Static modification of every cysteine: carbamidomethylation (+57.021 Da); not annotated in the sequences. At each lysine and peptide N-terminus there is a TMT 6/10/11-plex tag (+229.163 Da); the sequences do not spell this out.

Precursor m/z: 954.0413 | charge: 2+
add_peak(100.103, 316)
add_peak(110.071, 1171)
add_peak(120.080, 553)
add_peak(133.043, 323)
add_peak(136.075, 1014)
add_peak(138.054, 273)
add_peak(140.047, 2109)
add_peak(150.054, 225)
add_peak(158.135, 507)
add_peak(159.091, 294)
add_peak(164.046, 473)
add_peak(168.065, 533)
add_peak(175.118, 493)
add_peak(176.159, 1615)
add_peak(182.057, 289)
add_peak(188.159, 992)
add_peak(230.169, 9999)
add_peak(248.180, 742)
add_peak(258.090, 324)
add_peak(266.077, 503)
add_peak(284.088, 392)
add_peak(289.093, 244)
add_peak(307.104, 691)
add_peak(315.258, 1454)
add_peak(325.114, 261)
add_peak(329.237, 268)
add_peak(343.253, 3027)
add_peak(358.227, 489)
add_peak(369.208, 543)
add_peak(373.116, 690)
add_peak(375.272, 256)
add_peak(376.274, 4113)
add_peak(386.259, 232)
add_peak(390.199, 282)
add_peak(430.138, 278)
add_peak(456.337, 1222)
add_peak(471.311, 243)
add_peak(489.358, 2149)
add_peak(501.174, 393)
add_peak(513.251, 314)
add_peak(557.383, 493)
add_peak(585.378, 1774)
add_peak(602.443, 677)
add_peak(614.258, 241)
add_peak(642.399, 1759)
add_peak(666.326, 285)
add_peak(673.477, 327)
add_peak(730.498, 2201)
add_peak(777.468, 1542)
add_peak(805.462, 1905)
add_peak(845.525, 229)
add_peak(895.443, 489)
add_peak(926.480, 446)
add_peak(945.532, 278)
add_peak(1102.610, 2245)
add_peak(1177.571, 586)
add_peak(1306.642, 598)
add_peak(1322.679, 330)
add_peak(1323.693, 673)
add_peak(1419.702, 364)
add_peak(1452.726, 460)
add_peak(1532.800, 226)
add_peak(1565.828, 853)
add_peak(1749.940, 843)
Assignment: ILEGYPCDGAILK
Confidence: 99%
Monoisotopic mass: 1906.0640 Da | Precursor error: +2.1 ppm
Annotated peaks: 133.043 (imm(C(cam))), 136.075 (imm(Y)), 230.169 (intact tag), 258.090 (int(PC)), 315.258 (a1), 343.253 (b1), 373.116 (int(PCD)), 376.274 (y1), 430.138 (int(PCDG)), 456.337 (b2), 489.358 (y2), 501.174 (int(PCDGA)), 557.383 (a3), 585.378 (b3), 602.443 (y3), 614.258 (int(PCDGAI)), 642.399 (b4), 673.477 (y4), 730.498 (y5), 777.468 (a5), 805.462 (b5), 845.525 (y6), 1102.610 (y8), 1177.571 (b8)

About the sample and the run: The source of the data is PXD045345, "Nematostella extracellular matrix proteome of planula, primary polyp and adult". The sample under study is from Nematostella vectensis. Sample details: material: decellularized mesoglea (extracellular matrix). Enzyme used for proteolysis: trypsin. Which instrument? Q Exactive.